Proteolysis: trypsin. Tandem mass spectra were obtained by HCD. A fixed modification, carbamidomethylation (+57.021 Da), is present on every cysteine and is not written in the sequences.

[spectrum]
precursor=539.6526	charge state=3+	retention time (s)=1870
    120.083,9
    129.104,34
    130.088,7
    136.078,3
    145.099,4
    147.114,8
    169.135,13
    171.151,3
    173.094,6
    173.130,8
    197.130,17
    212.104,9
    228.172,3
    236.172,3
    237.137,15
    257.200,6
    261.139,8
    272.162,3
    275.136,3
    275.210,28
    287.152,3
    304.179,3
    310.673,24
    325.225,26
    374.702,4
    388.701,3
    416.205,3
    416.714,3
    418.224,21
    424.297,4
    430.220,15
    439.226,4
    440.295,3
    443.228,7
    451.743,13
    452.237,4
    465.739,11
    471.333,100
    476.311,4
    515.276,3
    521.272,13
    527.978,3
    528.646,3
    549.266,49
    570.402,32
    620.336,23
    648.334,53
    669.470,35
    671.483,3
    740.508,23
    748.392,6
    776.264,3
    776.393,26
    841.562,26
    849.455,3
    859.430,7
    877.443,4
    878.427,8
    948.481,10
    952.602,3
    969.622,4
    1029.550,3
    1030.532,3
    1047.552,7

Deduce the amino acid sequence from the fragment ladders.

A precursor at m/z 539.6526 with charge 3+ means a neutral mass of 1615.936 Da.

Here is the y series, read from the C-terminus and starting from water plus a proton (19.018):
y1 147.114: +128.096 = K
y2 275.210: +128.096 = K
y4 471.333: +196.123 = a gap that fits P + V (order open)
y5 570.402: +99.069 = V
y6 669.470: +99.068 = V
y7 740.508: +71.038 = A
y8 841.562: +101.054 = T
y9 969.622: +128.060 = Q
From the end of the y ladder to the whole peptide (MH+): 647.32 = an unread stretch

b fragments, read from the N-terminus, starting with one proton (1.007):
b2 304.179: +303.172 = a gap that fits F + R (order open)
b3 418.224: +114.045 = N
b4 549.266: +131.042 = M
b5 648.334: +99.068 = V
b6 776.393: +128.059 = Q
b7 877.443: +101.050 = T
b8 948.481: +71.038 = A
b9 1047.552: +99.071 = V

That gives [gap 303.172]NMVQTAVV[gap 196.123]KK; these steps do not settle the rest.

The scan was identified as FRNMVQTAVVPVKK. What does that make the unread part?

- FR: calculated 303.170, observed 303.172
- PV: calculated 196.121, observed 196.123
Peptide mass: 1615.923 Da (calculated).

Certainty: confident
Peak identities: F immonium (120.083), y1-H2O (129.104), y1-NH3 (130.088), TA-CO internal (145.099), y1 (147.114), VP-CO internal (169.135), TA internal (173.094), VP internal (197.130), VK internal (228.172), y4^2+ (236.172), y2-H2O (257.200), TAV internal (272.162), b4^2+ (275.136), y2 (275.210), b2-NH3 (287.152), b2 (304.179), PVK internal (325.225), b6^2+ (388.701), b3 (418.224), VPVK internal (424.297), b7-H2O^2+ (430.220), b7^2+ (439.226), b8-H2O^2+ (465.739), y4 (471.333), y9-H2O^2+ (476.311), b9-H2O^2+ (515.276), a4 (521.272), b4 (549.266), y5 (570.402), a5 (620.336), b5 (648.334), y6 (669.470), y7 (740.508), b6 (776.393), y8 (841.562), b7-H2O (859.430), b7 (877.443), b8 (948.481), y9 (969.622), b9-NH3 (1030.532), b9 (1047.552)